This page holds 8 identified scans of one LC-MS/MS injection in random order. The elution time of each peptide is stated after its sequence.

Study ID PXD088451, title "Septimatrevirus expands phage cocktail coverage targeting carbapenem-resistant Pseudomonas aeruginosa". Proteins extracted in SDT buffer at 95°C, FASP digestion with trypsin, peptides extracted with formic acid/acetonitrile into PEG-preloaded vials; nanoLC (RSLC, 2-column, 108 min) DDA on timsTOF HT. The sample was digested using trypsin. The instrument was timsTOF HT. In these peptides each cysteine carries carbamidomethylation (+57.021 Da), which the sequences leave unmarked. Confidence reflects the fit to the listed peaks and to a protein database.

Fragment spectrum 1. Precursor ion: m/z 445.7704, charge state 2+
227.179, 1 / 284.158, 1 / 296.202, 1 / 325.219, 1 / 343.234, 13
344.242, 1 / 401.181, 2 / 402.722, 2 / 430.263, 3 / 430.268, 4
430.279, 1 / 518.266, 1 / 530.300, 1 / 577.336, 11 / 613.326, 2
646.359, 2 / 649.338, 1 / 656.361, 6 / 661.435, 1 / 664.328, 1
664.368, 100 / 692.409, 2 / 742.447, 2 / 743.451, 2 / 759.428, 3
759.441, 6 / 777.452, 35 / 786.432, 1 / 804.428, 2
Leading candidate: ILSFSPVK
Chance of being right: 0.99
Also possible: none found
Annotation: y3 +PVK (343.234); y4 +S (430.268); y5 +F (577.336); y6 +S (664.368); y7 +L (777.452); b2 +IL (227.179); y6-18 (646.359); y7-18 (759.441); b5-18 (530.300)
Recorded at 58.6 min

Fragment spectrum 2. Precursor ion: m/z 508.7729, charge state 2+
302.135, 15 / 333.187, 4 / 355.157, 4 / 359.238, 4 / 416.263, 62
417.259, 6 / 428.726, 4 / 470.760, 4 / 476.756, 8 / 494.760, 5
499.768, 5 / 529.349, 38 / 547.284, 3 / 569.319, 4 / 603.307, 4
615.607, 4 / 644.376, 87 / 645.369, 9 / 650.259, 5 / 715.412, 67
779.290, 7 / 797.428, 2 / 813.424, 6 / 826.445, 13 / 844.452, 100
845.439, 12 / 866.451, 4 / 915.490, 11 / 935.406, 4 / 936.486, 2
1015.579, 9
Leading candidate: TAEADLGLAR
Chance of being right: 0.99
Also possible: none found
Annotation: y3 +LAR (359.238); y4 +G (416.263); y5 +L (529.349); y6 +D (644.376); y7 +A (715.412); y8 +E (844.452); y9 +A (915.490); b3 +TAE (302.135); y8-18 (826.445); b4-18 (355.157); precursor-18^2 (499.768)
Recorded at 44.5 min

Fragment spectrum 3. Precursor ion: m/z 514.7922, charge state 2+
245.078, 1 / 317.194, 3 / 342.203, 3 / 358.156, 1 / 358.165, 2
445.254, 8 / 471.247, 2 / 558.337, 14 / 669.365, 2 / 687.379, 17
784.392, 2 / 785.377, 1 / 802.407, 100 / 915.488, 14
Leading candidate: LIDELQAAR
Chance of being right: 0.99
Also possible: none found
Annotation: y3 +AAR (317.194); y4 +Q (445.254); y5 +L (558.337); y6 +E (687.379); y7 +D (802.407); y8 +I (915.488); b3 +LID (342.203); b4 +E (471.247); y6-18 (669.365); y7-18 (784.392); y7-17 (785.377); int(DE) (245.078)
Recorded at 48.3 min

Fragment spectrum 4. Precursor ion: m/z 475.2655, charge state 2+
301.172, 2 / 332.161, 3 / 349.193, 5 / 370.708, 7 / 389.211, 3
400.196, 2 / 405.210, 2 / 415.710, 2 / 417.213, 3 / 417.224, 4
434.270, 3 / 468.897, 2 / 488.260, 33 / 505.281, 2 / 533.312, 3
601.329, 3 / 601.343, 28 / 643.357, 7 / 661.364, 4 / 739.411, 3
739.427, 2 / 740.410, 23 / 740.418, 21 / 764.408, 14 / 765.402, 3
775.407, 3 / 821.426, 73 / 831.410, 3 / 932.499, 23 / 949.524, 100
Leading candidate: KGYLAQGGR
Chance of being right: 0.99
Also possible: none found
Annotation: y4 (417.224); y5 +A (488.260); y6 +L (601.343); y6^2 (301.172); y7 +Y (764.408); y8 +G (821.426); b3 +KGY (349.193); b5 +LA (533.312); b6 +Q (661.364); b8 +GG (775.407); y4-17 (400.196); b3-17 (332.161); b6-18 (643.357); precursor (949.524)
Recorded at 23.5 min

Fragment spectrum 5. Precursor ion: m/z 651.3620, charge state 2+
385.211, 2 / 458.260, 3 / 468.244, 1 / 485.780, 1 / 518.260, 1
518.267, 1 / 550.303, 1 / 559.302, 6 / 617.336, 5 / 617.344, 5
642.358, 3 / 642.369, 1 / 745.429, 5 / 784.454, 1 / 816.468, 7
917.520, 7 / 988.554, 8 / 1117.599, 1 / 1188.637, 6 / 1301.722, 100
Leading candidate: LAEATAKVNAASR
Chance of being right: 0.99
Also possible: none found
Annotation: y5 (518.267); y6 +V (617.336); y7 +K (745.429); y8 +A (816.468); y9 +T (917.520); y10 +A (988.554); y11 +E (1117.599); y11^2 (559.302); y12 +A (1188.637); b4 (385.211); b8 (784.454); y10-18^2 (485.780); y11-18^2 (550.303); b5-18 (468.244); precursor-18^2 (642.358); precursor (1301.722)
Recorded at 28.9 min

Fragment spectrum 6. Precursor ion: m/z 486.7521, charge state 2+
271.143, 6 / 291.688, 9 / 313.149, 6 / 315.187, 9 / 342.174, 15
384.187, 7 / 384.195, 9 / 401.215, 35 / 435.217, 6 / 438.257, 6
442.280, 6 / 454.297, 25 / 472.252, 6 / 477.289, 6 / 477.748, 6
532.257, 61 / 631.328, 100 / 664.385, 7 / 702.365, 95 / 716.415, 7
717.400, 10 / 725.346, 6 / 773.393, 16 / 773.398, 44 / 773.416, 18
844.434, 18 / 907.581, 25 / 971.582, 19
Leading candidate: GAAAAVMPER
Chance of being right: 0.99
Also possible: none found
Annotation: y3 +PER (401.215); y4 +M (532.257); y5 +V (631.328); y6 +A (702.365); y7 +A (773.398); y8 +A (844.434); b4 (271.143); b5 +A (342.174); y3-17 (384.187); precursor-18^2 (477.748)
Recorded at 35.9 min

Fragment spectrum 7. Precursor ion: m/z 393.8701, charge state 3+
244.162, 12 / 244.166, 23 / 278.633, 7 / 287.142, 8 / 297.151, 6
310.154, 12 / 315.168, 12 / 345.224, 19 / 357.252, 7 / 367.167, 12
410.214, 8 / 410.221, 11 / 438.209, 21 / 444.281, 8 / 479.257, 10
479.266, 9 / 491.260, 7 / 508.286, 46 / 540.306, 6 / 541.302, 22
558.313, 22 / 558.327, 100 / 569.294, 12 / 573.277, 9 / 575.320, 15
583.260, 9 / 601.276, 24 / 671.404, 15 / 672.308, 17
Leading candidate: TAHGAYAYLGR
Chance of being right: 0.99
Also possible: none found
Annotation: y3 +LGR (345.224); y4 +Y (508.286); b3 +TAH (310.154); b4 +G (367.167); b5 +A (438.209); b6 +Y (601.276); b7 +A (672.308); y4-17 (491.260); b6-18 (583.260); a5 (410.214); a6 (573.277)
Recorded at 39.1 min

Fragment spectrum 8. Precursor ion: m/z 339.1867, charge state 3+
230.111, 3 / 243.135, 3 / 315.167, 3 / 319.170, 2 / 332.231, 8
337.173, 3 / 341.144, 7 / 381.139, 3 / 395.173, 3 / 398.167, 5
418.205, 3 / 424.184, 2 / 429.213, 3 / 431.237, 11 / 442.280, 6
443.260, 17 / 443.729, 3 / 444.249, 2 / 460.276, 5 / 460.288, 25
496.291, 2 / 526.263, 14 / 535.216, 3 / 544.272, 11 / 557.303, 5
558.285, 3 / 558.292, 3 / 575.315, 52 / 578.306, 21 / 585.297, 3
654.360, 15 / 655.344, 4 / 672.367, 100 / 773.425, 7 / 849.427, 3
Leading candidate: LETPDQGKK
Chance of being right: 0.99
Also possible: none found
Annotation: y3 +GKK (332.231); y4 +Q (460.288); y5 +D (575.315); y6 +P (672.367); y7 +T (773.425); b2 +LE (243.135); y4-18 (442.280); y4-17 (443.260); y5-18 (557.303); y5-17 (558.285); y6-18 (654.360); y6-17 (655.344); int(PDQ) (341.144); int(PDQG) (398.167); int(DQGK) (429.213); int(PDQGK) (526.263)
Recorded at 21.3 min